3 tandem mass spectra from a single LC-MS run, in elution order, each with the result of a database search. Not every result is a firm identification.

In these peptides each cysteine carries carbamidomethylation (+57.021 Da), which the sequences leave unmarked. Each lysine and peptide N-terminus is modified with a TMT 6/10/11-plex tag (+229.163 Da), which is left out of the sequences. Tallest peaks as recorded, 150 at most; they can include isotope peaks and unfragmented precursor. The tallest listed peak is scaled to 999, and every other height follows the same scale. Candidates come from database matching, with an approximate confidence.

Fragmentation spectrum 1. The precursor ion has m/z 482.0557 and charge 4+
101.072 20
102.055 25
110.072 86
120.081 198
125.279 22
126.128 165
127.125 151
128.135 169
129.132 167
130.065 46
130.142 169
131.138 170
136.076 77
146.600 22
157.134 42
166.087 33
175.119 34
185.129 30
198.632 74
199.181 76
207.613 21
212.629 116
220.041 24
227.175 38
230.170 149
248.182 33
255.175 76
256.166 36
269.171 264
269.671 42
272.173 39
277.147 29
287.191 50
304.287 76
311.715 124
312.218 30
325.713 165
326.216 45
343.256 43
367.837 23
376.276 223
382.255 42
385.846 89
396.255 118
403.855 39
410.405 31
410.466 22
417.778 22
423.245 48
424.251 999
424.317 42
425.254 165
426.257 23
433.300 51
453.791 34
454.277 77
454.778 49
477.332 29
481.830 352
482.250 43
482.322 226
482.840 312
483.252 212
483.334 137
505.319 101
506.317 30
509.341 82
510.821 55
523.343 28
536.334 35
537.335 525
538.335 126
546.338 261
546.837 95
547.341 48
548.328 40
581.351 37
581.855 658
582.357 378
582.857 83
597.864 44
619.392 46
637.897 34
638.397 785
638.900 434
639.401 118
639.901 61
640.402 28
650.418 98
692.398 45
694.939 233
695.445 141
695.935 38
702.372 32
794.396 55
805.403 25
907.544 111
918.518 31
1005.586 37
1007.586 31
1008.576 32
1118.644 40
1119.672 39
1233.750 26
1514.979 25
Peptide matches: unassigned

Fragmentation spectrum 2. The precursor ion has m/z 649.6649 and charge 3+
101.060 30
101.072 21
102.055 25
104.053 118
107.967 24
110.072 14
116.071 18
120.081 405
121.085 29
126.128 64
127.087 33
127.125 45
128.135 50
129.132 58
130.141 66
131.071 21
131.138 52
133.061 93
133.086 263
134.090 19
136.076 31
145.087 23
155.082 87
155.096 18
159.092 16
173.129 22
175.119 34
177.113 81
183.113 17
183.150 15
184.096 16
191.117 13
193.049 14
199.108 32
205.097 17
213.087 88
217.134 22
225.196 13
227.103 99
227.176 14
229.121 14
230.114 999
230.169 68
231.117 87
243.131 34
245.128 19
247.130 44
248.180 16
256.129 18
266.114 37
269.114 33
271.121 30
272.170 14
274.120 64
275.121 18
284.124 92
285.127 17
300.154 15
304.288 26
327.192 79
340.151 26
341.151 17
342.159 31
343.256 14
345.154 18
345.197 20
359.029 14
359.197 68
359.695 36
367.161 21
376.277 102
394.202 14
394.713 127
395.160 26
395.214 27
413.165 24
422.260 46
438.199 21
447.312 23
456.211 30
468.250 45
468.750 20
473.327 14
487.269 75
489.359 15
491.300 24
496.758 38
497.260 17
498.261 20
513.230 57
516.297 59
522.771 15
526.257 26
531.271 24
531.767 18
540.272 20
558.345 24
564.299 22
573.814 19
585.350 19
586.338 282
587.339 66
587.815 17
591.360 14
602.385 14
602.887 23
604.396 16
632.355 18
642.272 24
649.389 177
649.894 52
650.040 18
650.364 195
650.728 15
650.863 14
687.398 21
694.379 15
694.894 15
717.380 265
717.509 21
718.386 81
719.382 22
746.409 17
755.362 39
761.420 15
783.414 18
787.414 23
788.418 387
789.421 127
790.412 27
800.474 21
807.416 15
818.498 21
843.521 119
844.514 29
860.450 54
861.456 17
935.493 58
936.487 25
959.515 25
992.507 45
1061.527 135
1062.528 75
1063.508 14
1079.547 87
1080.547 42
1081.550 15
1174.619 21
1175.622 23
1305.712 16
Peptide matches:
#1 DAAVMAFGSILEGPEPN (prob. 99%)
Peak annotations:
* 133.061 = y1
* 230.114 = y2
* 456.211 = y4
* 513.230 = y5
* 642.272 = y6
* 755.362 = y7
* 345.197 = b1
* 487.269 = b3
* 586.338 = b4
* 717.380 = b5
* 788.418 = b6
* 935.493 = b7
* 992.507 = b8
* 1079.547 = b9
* 1305.712 = b11
* 213.087 = y2-NH3
* 438.199 = y4-H2O
* 1061.527 = b9-H2O
* 1174.619 = b10-H2O
* 558.345 = a4
* 127.087 = internal-GP-CO
* 155.082 = internal-GP
* 199.108 = internal-PE-CO
* 205.097 = internal-FG
* 227.103 = internal-PE
* 227.176 = internal-IL
* 231.117 = internal-VM
* 266.114 = internal-EGP-H2O
* 284.124 = internal-EGP
* 300.154 = internal-LEG
* 413.165 = internal-EGPE
* 102.055 = imm E
* 104.053 = imm M
* 120.081 = imm F
* 230.169 = tag ion
* 126.128 = tag reporter
* 127.125 = tag reporter
* 128.135 = tag reporter
* 129.132 = tag reporter
* 130.141 = tag reporter
* 131.138 = tag reporter
* 121.085 = imm F+i
* 285.127 = internal-EGP+i
* 587.339 = b4+i
* 718.386 = b5+i
* 789.421 = b6+i
* 1062.528 = b9-H2O+i
* 1080.547 = b9+i
* 1081.550 = b9+2i
* 1175.622 = b10-H2O+i

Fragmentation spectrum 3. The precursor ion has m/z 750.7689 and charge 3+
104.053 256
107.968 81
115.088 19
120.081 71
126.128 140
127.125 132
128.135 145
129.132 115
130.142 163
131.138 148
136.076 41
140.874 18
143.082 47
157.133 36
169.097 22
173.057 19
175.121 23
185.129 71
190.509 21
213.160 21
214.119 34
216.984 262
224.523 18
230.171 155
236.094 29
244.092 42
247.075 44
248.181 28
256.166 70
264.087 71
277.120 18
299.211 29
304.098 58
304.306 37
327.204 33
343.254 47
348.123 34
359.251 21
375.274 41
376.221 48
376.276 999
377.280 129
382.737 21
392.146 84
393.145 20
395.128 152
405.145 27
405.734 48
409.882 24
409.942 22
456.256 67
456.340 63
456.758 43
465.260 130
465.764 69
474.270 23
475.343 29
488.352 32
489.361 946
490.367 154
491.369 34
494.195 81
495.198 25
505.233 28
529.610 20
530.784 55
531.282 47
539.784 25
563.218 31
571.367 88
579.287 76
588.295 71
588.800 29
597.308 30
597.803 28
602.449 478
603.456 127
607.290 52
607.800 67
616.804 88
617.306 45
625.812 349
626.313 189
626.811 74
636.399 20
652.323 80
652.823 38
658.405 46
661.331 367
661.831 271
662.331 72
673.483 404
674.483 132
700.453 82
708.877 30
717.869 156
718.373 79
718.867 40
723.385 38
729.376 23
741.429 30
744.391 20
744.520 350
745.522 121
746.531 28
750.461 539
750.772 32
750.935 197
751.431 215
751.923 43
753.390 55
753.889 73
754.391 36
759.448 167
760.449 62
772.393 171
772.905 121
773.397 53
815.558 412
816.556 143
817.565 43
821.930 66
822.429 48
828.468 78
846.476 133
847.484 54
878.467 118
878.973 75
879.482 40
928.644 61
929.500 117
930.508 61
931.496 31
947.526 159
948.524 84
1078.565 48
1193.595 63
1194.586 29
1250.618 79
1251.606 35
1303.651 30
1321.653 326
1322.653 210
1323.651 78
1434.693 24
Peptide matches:
#1 LIDSTSTMDGAIAAALLK picked at isotope +1 (prob. 99%)
Peak annotations:
* 376.276 = y1
* 489.361 = y2
* 602.449 = y3
* 673.483 = y4
* 744.520 = y5
* 815.558 = y6
* 928.644 = y7
* 343.254 = b1
* 456.340 = b2
* 571.367 = b3
* 658.405 = b4
* 759.448 = b5
* 846.476 = b6
* 947.526 = b7
* 1078.565 = b8
* 1193.595 = b9
* 1250.618 = b10
* 1321.653 = b11
* 359.251 = y1-NH3
* 828.468 = b6-H2O
* 1303.651 = b11-H2O
* 115.088 = internal-AA-CO
* 143.082 = internal-AA
* 157.133 = internal-AI-CO
* 173.057 = internal-DG
* 185.129 = internal-AI
* 214.119 = internal-AAA
* 244.092 = internal-DGA
* 247.075 = internal-MD
* 256.166 = internal-AIA
* 304.098 = internal-MDG
* 327.204 = internal-AIAA
* 348.123 = internal-TMD
* 405.145 = internal-TMDG
* 104.053 = imm M
* 230.171 = tag ion
* 126.128 = tag reporter
* 127.125 = tag reporter
* 128.135 = tag reporter
* 129.132 = tag reporter
* 130.142 = tag reporter
* 131.138 = tag reporter
* 377.280 = y1+i
* 490.367 = y2+i
* 491.369 = y2+2i
* 603.456 = y3+i
* 674.483 = y4+i
* 745.522 = y5+i
* 746.531 = y5+2i
* 760.449 = b5+i
* 816.556 = y6+i
* 817.565 = y6+2i
* 847.484 = b6+i
* 948.524 = b7+i
* 1322.653 = b11+i
* 1323.651 = b11+2i

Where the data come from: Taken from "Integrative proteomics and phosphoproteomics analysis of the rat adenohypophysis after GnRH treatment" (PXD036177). The sample is from Rattus norvegicus. The sample: material: adenohypophysis; multiplexed conditions: negative control and GnRH (gonadorelin) treated. Digestion: trypsin. Acquired on Q Exactive HF with HCD.